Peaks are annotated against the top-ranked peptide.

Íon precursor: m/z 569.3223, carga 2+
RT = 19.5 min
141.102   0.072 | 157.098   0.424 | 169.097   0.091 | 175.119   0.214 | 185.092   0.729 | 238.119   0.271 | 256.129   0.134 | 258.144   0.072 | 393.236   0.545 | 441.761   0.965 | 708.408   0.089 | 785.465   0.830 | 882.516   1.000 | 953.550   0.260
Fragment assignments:
141.10: PA-CO internal
157.10: a2
169.10: PA internal
175.12: y1
185.09: b2
238.12: b3-H2O
256.13: b3
258.14: EK internal
393.24: y6(2+)
441.76: y7(2+)
708.41: PPQEKK internal
785.47: y6
882.52: y7
953.55: y8
Peptide: SPAPPQEKKR
Assignment confidence: probable
Other candidates: none close
Mods: none; Chemical formula: C49H84N16O15; Error: -0.1 ppm; Bond coverage: 4 of 9; Protein: Calpastatin (CAST, A0A3Q2LD09); Protein positions: 339-348; Measured neutral mass: 1136.630 Da

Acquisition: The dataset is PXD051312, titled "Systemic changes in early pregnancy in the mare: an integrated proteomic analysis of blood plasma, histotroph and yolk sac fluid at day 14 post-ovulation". In terms of species, the sample is from Equus caballus. The digesting enzyme was trypsin. Acquired with HCD fragmentation.